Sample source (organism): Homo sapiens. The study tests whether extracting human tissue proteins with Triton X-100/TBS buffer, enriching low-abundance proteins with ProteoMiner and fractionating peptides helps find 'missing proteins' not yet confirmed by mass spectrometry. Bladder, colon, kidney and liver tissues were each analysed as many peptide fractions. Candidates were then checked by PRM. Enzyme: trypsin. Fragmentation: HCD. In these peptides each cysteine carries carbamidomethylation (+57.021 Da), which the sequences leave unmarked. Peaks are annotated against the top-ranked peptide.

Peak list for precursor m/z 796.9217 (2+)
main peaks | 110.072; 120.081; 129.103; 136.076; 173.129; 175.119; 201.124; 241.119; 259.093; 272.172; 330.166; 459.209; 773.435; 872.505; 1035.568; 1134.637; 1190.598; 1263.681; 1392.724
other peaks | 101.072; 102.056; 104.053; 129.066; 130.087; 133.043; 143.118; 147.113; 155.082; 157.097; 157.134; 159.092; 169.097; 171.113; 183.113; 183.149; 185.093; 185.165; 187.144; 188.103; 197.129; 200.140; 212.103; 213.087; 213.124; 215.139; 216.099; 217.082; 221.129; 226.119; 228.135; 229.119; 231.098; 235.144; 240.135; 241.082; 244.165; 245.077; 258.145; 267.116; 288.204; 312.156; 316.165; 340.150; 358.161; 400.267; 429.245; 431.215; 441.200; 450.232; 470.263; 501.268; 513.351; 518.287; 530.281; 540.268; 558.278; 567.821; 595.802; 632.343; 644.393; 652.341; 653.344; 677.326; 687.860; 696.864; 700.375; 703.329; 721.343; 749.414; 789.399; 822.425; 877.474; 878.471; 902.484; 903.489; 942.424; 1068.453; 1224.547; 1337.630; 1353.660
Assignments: 102.056 = imm(E) | 104.053 = imm(M) | 136.076 = imm(Y) | 173.129 = a2 | 175.119 = y1 | 183.113 = b2-18 | 201.124 = b2 | 229.119 = int(VE) | 231.098 = int(EE-28) | 241.082 = int(EE-18) | 259.093 = int(EE) | 272.172 = y2 | 312.156 = b3-18 | 330.166 = b3 | 340.150 = int(VEE-18) | 358.161 = int(VEE) | 400.267 = y3 | 431.215 = a4 | 441.200 = b4-18 | 459.209 = b4 | 513.351 = y4 | 518.287 = y8^2 | 530.281 = a5 | 540.268 = b5-18 | 558.278 = b5 | 567.821 = y9^2 | 632.343 = y10^2 | 644.393 = y5 | 652.341 = b11-18^2 | 687.860 = y11-18^2 | 696.864 = y11^2 | 703.329 = b6-18 | 721.343 = b6 | 773.435 = y6 | 872.505 = y7 | 1035.568 = y8 | 1134.637 = y9 | 1263.681 = y10 | 1392.724 = y11
Plausible peptides:
1. TVEEVYVEMLKPR [99%]
Elemental formula: C71H117N17O22S
Calculated mass: 1591.8280 Da
Share of listed intensity explained: 64%
Backbone bonds with an ion: 11 of 12
Protein match: Disks large homolog 5 (DLG5, Q8TDM6)
Position in protein: 1559-1571
Organism: Homo sapiens
Neutral mass: 1591.829 Da